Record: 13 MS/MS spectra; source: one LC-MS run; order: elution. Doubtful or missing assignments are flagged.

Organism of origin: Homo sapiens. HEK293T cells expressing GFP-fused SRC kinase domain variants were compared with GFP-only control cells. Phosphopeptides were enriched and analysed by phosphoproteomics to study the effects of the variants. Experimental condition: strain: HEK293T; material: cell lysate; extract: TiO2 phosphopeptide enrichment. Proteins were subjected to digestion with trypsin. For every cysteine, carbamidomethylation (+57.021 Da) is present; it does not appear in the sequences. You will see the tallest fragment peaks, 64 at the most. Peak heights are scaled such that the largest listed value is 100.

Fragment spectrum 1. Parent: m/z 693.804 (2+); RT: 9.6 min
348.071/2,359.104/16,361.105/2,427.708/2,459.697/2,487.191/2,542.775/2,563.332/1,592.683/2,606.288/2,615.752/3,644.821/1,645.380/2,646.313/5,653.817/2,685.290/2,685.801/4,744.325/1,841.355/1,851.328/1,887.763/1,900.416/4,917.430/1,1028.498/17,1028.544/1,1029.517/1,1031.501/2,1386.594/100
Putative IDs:
* RGGHQNSYKPY[Phospho]: very likely, 90%
Taxon: Homo sapiens
Residues whose order the peaks leave open: G2-Q5, N6-Y8, P10-Y11
Assigned peaks: 359.104 = y2; 487.191 = y3; 851.328 = y6; 615.752 = y10++; 900.416 = b8; 1028.498 = b9; 644.821 = prec-H3PO4++; 685.290 = prec-NH3++; 1386.594 = prec

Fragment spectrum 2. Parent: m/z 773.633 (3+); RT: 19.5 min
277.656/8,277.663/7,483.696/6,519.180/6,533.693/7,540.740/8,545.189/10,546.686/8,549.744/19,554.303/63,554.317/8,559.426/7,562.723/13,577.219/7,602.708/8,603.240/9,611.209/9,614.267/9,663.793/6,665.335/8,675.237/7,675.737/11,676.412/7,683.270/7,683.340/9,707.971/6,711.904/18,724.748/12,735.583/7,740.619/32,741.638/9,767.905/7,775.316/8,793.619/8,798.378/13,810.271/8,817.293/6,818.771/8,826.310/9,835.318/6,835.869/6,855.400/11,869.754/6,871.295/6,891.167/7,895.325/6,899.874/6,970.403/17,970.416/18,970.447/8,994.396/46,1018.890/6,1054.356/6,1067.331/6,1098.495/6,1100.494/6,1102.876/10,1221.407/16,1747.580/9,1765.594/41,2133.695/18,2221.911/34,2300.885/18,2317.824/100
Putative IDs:
* M[Oxidation]REDYDS[Phospho]VEQDGDEPGPQR: very likely, 85%
* M[Oxidation]REDY[Phospho]DSVEQDGDEPGPQR: long shot, 10%
Same sequence; the site is what is uncertain.
Taxon: Homo sapiens
Residues whose order the peaks leave open: M1-D6, P15-R19
Assigned peaks, taking the likeliest candidate: 554.303 = y5; 277.656 = y5++; 683.340 = y6; 798.378 = y7; 855.400 = y8; 970.416 = y9; 1098.495 = y10; 549.744 = y10++; 614.267 = y11++; 663.793 = y12++; 826.310 = b6; 546.686 = b8++; 1221.407 = b9; 611.209 = b9++; 675.237 = b10++; 818.771 = b13++; 1765.594 = b14; 665.335 = y6-H2O; 540.740 = y10-H2O++; 895.325 = b7-H3PO4; 994.396 = b8-H3PO4; 602.708 = b9-NH3++; 810.271 = b13-NH3++; 1747.580 = b14-H2O; 675.737 = b10++ isotope

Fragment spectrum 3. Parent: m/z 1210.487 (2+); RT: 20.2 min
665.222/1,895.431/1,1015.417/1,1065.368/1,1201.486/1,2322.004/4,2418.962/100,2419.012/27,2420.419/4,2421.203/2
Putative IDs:
* MGSDGESDQASATSSDEVQS[Phospho]PVR: toss-up, 40%
* MGSDGESDQASATSS[Phospho]DEVQSPVR: long shot, 5%
* MGSDGESDQASATS[Phospho]SDEVQSPVR: long shot, 5%
* another sequence or form: toss-up, 50%
Same sequence; the site is what is uncertain.
Assigned peaks, taking the likeliest candidate: 1015.417 = y19++; 1065.368 = b11; 1201.486 = prec-H2O++

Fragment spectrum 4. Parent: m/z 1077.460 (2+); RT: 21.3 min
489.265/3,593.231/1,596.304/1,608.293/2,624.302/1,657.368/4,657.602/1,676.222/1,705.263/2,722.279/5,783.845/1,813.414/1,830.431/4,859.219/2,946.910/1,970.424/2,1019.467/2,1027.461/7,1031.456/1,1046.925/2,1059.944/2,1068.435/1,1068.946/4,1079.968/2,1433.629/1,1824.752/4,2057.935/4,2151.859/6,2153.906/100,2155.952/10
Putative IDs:
* ESISPQPADSACSS[Phospho]PAPSTGK: long shot, 30%
* ESIS[Phospho]PQPADSACSSPAPSTGK: long shot, 20%
* ESISPQPADSACS[Phospho]SPAPSTGK: long shot, 10%
* another sequence or form: toss-up, 40%
Same sequence; the site is what is uncertain.
Assigned peaks, taking the likeliest candidate: 489.265 = y5; 657.368 = y7; 1824.752 = y18; 813.414 = y9-H3PO4; 624.302 = b6-H2O; 1068.435 = prec-H2O++; 1068.946 = prec-NH3++; 2153.906 = prec

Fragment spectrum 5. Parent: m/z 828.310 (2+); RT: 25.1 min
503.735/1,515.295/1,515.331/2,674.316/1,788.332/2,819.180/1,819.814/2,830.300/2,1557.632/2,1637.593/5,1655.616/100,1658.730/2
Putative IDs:
* HGDEDTY[Phospho]Y[Phospho]LQVR: long shot, 30%
* HGDEDT[Phospho]Y[Phospho]YLQVR: long shot, 15%
* HGDEDT[Phospho]YY[Phospho]LQVR: long shot, 15%
* another sequence or form: toss-up, 40%
Same sequence; the site is what is uncertain.
Assigned peaks, taking the likeliest candidate: 515.331 = y4; 819.814 = prec-NH3++; 1655.616 = prec

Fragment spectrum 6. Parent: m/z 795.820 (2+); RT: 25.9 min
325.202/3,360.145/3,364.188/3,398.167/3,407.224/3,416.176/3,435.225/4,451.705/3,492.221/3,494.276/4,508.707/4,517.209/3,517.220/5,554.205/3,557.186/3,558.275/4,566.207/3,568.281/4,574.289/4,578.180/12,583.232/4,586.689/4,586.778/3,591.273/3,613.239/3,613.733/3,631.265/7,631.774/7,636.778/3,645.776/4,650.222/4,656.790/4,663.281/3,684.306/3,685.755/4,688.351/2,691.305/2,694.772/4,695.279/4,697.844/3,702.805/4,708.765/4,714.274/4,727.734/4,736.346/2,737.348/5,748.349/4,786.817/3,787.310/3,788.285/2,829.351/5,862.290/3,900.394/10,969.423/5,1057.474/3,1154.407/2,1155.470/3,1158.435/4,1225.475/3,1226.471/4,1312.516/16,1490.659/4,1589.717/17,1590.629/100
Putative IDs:
* MFHGIQDY[Phospho]EENK: very likely, 90%
Taxon: Homo sapiens
Residues whose order the peaks leave open: M1-F2, G4-D7, Y8-K12
Assigned peaks: 1312.516 = y10; 416.176 = b3; 829.351 = b7; 1158.435 = y9-NH3; 398.167 = b3-H2O; 568.281 = b5-H2O; 786.817 = prec-H2O++; 787.310 = prec-NH3++; 1590.629 = prec

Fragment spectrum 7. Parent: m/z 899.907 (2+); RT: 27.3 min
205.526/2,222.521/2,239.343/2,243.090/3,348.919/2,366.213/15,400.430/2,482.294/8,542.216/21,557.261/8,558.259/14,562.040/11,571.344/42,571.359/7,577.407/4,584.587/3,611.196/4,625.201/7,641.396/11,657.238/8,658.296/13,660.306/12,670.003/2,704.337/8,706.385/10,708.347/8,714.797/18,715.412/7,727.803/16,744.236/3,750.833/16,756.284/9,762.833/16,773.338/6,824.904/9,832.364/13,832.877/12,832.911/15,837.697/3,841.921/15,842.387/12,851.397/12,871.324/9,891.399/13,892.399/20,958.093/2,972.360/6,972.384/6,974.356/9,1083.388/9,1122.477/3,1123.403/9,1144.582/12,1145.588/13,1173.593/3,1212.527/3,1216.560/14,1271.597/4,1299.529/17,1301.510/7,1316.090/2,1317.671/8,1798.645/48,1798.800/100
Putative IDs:
* SSVLIAQQTDTS[Phospho]DPEK: very likely, 85%
* another sequence or form: long shot, 15%
Taxon: Homo sapiens
Residues whose order the peaks leave open: S1-I5, S12-K16
Assigned peaks: 756.284 = y6; 871.324 = y7; 972.360 = y8; 1299.529 = y11; 571.344 = b6; 1144.582 = b11; 557.261 = y5-H3PO4; 658.296 = y6-H3PO4; 773.338 = y7-H3PO4; 1083.388 = y9-NH3; 482.294 = b5-H2O; 891.399 = prec-NH3++; 1145.588 = b11 isotope

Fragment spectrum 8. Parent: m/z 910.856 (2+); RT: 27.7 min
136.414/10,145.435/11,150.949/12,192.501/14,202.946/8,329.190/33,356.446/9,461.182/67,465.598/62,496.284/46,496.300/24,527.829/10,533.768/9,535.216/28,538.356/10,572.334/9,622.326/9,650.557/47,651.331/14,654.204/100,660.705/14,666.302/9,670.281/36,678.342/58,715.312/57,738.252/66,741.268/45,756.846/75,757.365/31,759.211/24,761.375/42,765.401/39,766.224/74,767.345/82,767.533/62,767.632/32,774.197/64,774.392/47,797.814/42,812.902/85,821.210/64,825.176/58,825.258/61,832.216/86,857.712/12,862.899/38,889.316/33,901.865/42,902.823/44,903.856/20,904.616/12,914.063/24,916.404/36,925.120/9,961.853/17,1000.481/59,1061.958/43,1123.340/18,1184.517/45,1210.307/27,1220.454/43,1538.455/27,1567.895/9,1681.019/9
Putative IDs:
* EY[Phospho]WM[Oxidation]DPEGEMKPGR: toss-up, 60%
* another sequence or form: toss-up, 40%
Assigned peaks: 329.190 = y3; 774.392 = y7; 1000.481 = y9; 821.210 = b5; 757.365 = y7-NH3; 738.252 = b11-NH3++; 901.865 = prec-H2O++

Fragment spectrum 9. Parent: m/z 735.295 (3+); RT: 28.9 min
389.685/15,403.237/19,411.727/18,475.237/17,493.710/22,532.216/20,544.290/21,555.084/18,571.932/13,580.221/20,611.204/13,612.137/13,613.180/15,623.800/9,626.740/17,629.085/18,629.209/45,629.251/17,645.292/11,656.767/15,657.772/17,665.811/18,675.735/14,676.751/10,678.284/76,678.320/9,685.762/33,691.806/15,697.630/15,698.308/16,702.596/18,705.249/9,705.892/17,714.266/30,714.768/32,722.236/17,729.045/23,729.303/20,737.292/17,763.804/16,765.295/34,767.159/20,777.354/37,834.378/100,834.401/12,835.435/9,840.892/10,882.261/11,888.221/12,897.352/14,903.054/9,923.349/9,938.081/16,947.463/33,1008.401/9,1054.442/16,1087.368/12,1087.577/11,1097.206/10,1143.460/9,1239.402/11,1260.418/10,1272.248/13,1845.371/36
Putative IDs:
* S[Phospho]DNEDKEETELGVMEDQR: toss-up, 50%
* SDNEDKEET[Phospho]ELGVMEDQR: long shot, 10%
* another sequence or form: toss-up, 40%
Same sequence; the site is what is uncertain.
Assigned peaks, taking the likeliest candidate: 678.284 = y5; 777.354 = y6; 834.378 = y7; 947.463 = y8; 629.209 = b10++; 685.762 = b11++; 714.266 = b12++; 763.804 = b13++; 645.292 = y11-NH3++; 1239.402 = b10-H2O; 580.221 = b10-H3PO4++; 676.751 = b11-H2O++; 705.249 = b12-H2O++; 729.303 = prec-H2O+++; 714.768 = b12++ isotope

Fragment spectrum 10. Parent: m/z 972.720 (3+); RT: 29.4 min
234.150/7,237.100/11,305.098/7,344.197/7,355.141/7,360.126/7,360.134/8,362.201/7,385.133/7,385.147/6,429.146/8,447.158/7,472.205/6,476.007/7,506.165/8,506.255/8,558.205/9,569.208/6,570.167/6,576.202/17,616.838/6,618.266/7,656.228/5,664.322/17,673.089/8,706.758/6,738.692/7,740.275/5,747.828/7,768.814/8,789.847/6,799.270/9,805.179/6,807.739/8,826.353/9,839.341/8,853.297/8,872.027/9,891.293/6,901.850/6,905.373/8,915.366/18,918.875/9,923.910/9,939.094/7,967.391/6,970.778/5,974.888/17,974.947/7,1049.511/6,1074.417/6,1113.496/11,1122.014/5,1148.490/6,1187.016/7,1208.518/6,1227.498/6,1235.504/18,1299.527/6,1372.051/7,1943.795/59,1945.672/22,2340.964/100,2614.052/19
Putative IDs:
* [Acetyl]-MEGSEPVAAHQGEEASCS[Phospho]SWGTGSTNK: long shot, 35%
* [Acetyl]-MEGSEPVAAHQGEEASCSS[Phospho]WGTGSTNK: long shot, 30%
* [Acetyl]-MEGSEPVAAHQGEEAS[Phospho]CSSWGTGSTNK: long shot, 20%
Same sequence; the site is what is uncertain.
Taxon: Homo sapiens
Assigned peaks, taking the likeliest candidate: 362.201 = y3; 506.255 = y5; 664.322 = y7; 2340.964 = y22; 1235.504 = y23++; 2614.052 = y25; 872.027 = y25+++; 1372.051 = y26++; 360.126 = b3; 447.158 = b4; 576.202 = b5; 344.197 = y3-H2O; 1122.014 = y22-H3PO4++; 429.146 = b4-H2O

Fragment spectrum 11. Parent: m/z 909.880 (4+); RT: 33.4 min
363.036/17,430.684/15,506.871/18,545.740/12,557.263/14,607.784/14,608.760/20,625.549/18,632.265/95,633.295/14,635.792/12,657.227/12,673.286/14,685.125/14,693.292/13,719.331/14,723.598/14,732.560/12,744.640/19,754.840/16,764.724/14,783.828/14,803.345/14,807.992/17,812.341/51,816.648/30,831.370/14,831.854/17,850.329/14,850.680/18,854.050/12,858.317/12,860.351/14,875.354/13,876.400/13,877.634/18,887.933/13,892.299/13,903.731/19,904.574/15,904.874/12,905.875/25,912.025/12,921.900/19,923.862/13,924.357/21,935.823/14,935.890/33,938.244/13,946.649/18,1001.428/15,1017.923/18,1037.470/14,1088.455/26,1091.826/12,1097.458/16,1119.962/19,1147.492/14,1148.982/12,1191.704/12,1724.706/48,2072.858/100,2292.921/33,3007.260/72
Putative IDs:
* [Gln->pyro-Glu]-QGSGSSQPM[Oxidation]EVQEGYGFGSGDDPY[Phospho]SSAEPHVSGVK: toss-up, 60%
* another sequence or form: toss-up, 40%
Assigned peaks: 719.331 = y13++; 1724.706 = y16; 2072.858 = y20; 2292.921 = y22; 807.992 = y23+++; 850.680 = y24+++; 924.357 = b10-CH4SO

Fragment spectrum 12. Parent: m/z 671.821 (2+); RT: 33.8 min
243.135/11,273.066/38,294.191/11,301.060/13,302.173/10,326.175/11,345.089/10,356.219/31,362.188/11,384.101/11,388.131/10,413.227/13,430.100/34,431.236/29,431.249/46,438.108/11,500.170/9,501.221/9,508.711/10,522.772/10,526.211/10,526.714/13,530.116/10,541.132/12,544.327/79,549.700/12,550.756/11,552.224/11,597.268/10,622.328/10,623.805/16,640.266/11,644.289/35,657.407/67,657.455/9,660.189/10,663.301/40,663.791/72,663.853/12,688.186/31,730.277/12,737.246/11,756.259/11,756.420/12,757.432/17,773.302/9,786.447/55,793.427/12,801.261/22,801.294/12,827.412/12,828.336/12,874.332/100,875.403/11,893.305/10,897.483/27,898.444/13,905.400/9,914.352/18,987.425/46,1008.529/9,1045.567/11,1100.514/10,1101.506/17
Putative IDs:
* IELLGSY[Phospho]DPQK: very likely, 90%
Taxon: Homo sapiens
Residues whose order the peaks leave open: I1-E2, G5-S6, Y7-K11
Assigned peaks: 730.277 = y5; 874.332 = y7; 987.425 = y8; 1100.514 = y9; 550.756 = y9++; 243.135 = b2; 356.219 = b3; 663.301 = prec-NH3++

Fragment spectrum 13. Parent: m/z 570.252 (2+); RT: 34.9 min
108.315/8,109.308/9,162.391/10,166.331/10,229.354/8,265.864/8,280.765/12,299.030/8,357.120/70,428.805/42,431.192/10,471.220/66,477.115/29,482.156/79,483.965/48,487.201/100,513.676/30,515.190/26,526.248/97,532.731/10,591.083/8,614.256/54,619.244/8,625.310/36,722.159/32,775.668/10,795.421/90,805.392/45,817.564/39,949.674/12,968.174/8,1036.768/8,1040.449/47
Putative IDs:
* TY[Phospho]GLVGYMR: likely, 80%
* T[Phospho]YGLVGYMR: long shot, 5%
Same sequence; the site is what is uncertain.
Taxon: Homo sapiens
Assigned peaks, taking the likeliest candidate: 526.248 = y4; 625.310 = y5; 795.421 = y7; 515.190 = b4; 614.256 = b5